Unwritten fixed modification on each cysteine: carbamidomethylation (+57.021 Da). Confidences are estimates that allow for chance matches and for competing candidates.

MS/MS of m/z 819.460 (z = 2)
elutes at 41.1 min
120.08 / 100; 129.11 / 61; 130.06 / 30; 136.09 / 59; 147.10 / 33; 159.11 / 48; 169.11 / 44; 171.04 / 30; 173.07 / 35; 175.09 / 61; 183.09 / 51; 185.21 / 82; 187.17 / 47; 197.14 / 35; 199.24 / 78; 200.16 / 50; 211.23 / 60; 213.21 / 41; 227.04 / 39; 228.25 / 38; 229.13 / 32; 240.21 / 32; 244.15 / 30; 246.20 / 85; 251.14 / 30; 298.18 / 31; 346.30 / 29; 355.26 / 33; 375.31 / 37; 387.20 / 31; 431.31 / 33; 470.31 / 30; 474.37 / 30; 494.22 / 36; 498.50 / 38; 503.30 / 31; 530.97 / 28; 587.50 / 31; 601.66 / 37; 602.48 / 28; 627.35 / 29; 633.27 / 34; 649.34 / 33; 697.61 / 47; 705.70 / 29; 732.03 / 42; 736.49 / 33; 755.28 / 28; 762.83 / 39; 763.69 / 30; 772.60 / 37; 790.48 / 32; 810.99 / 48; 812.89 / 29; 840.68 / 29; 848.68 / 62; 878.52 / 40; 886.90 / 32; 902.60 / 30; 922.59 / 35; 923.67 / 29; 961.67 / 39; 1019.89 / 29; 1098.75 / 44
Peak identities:
175.09 → y1
246.20 → y2
474.37 → y4
587.50 → y5
848.68 → y7
961.67 → y8
1098.75 → y9
355.26 → b3
790.48 → b7
199.24 → a2
120.08 → F immonium
Match: ILQANHIFNLLDAR
Conf.: 99%
Other candidates: n/a
Modifications: none | Chemical formula: C74H120N22O20 | Calculated monoisotopic mass: 1636.9049 Da | Explained intensity: 23% | Backbone bonds with an ion: 8 of 13 | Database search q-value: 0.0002 | Protein: Glycine--tRNA ligase alpha subunit (glyQ, P57236) | Residues: 247-260

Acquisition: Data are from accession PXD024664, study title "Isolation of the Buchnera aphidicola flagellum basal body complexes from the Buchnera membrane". The biological source of the sample is Buchnera aphidicola str. APS (Acyrthosiphon pisum). Conditions of this sample: strain: APS (symbiont of Acyrthosiphon pisum); material: Buchnera cells isolated from pea aphids; host: Acyrthosiphon pisum line LSR1, 4th instar. Cleaved with trypsin. Source instrument: Orbitrap Fusion. Fragment m/z values are accurate only to about 0.5.